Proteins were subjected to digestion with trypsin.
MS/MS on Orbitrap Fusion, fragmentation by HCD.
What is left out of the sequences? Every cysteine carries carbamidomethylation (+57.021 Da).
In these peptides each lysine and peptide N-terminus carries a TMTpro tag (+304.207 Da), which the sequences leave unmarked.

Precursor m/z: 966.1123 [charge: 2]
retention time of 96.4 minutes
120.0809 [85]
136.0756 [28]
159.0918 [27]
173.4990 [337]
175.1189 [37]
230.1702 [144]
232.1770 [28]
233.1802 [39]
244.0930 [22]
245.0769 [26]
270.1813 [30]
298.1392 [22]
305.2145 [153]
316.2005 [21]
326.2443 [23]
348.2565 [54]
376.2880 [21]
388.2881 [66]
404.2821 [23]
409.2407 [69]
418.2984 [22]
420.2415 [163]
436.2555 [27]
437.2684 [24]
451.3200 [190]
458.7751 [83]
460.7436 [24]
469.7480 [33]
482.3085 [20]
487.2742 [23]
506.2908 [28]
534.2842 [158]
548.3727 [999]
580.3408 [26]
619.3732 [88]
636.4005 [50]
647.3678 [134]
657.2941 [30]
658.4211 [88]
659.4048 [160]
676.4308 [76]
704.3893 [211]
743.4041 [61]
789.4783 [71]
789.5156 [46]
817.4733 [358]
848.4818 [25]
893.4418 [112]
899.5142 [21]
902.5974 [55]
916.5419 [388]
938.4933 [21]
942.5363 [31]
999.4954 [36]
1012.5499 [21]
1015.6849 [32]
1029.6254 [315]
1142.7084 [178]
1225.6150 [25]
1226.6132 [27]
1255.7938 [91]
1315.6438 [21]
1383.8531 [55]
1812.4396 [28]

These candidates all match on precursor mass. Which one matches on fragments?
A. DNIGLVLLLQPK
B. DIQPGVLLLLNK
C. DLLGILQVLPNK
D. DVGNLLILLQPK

A - DNIGLVLLLQPK. Matched b and y ions by option: 16 for A, 2 for B, 2 for C and 12 for D.

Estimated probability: 99%
Fragment ions:
270.1813 internal GLV
305.2145 cleaved tag
326.2443 internal LVL
420.2415 b1
451.3200 y1
506.2908 a2
534.2842 b2
548.3727 y2
619.3732 a3
647.3678 b3
658.4211 y3-H2O
659.4048 y3-NH3
676.4308 y3
704.3893 b4
789.4783 a5
789.5156 y4
817.4733 b5
899.5142 b6-NH3
902.5974 y5
916.5419 b6
1015.6849 y6
1029.6254 b7
1142.7084 b8
1255.7938 b9
1383.8531 b10